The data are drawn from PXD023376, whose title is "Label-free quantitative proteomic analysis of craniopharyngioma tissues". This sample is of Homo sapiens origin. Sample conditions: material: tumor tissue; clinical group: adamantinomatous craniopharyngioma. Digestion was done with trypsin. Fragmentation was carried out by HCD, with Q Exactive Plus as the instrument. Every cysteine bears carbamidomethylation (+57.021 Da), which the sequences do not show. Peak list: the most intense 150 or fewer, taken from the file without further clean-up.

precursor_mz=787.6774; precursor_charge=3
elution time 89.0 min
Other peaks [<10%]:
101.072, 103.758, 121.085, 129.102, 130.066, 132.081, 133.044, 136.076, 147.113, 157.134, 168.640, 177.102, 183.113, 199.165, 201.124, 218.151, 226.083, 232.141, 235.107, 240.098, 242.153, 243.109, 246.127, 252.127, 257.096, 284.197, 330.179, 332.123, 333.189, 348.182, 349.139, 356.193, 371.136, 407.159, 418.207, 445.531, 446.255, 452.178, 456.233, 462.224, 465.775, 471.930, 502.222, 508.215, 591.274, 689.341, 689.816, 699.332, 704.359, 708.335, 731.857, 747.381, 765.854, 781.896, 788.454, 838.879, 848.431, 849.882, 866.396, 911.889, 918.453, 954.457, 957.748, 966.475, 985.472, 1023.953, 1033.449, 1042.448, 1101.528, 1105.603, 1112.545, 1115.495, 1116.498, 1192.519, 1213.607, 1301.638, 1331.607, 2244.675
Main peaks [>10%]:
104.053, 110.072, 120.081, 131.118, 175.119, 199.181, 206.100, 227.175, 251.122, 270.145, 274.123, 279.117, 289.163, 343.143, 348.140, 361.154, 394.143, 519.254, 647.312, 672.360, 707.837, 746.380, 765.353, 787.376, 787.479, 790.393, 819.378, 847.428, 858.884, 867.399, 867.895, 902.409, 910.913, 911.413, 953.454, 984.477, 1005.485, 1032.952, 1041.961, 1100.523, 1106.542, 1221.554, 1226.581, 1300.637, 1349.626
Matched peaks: immonium Q at 101.072 | immonium M at 104.053 | immonium H at 110.072 | immonium F at 120.081 | immonium F 13C at 121.085 | y_1 at 175.119 | internal TV-H2O at 183.113 | internal TV at 201.124 | internal FS at 235.107 | internal NQ at 243.109 | a_2 at 251.122 | a_2 13C at 252.127 | b_2 at 279.117 | y_2 at 289.163 | b_3 at 394.143 | internal S(fo)FSG at 407.159 | y_3 at 418.207 | y_4-NH3 at 502.222 | y_4 at 519.254 | y_5 at 647.312 | y_12^2 at 707.837 | y_12^2 13C at 708.335 | y_6 at 746.380 | y_6 13C at 747.381 | y_13^2 at 765.353 | y_13^2 13C at 765.854 | y_14^2 at 838.879 | y_7 at 847.428 | y_7 13C at 848.431 | y_15-NH3^2 at 858.884 | y_15^2 at 867.399 | y_15^2 13C at 867.895 | y_16^2 at 910.913 | y_16^2 13C at 911.413 | y_8-H2O at 966.475 | y_18-H2O^2 at 1032.952 | y_18-H2O^2 13C at 1033.449 | y_18^2 at 1041.961 | y_9 at 1112.545 | y_19^2 at 1115.495 | y_10 at 1226.581
Peptide: MFS(fo)FSGFDSTNQHTVQTENR (prob. 85%); else something unlisted (prob. 15%)
Theoretical neutral mass: 2360.0128 Da; Protein match: DnaJ homolog subfamily B member 9 (DNAJB9, Q9UBS3); Protein positions: 176-195; Observed mass: 2360.010 Da; Residues the ladder does not order: S9-T10, Q12-H13